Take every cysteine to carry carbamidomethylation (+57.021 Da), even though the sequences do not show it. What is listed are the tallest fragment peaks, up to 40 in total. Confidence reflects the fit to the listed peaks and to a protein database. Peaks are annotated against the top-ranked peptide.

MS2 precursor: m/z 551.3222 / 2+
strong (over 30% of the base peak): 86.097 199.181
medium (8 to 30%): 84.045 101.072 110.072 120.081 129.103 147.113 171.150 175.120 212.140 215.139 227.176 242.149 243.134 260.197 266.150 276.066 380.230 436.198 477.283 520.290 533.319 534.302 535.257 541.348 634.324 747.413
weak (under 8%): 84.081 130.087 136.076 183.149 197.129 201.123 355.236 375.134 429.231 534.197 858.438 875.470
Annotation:
* 147.11 = y1
* 260.20 = y2
* 535.26 = y4
* 634.32 = y5
* 747.41 = y6
* 875.47 = y7
* 227.18 = b2
* 355.24 = b3
* 129.10 = y1-H2O
* 130.09 = y1-NH3
* 858.44 = y7-NH3
* 429.23 = y7-H2O²⁺
* 199.18 = a2
* 242.15 = internal-LQ
* 276.07 = internal-CD
* 375.13 = internal-VCD
* 84.05 = immonium Q-NH3
* 84.08 = immonium K-NH3
* 86.10 = immonium L/I
* 101.07 = immonium Q
Top hit: LLQLVCDIK - near certain, 99%
Chemical formula: C49H88N12O14S
Calculated mass: 1100.6264 Da
Mass error: +3.2 ppm
Bond coverage: 6 of 8
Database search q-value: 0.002
Organism: Caenorhabditis elegans
Neutral mass: 1100.630 Da
Residues the ladder does not order: C6-D7

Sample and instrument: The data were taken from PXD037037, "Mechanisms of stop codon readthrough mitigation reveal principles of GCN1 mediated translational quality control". The study's record names Caenorhabditis elegans and Homo sapiens. The peptides result from digestion with trypsin. Instrument and fragmentation method: Q Exactive HF, HCD.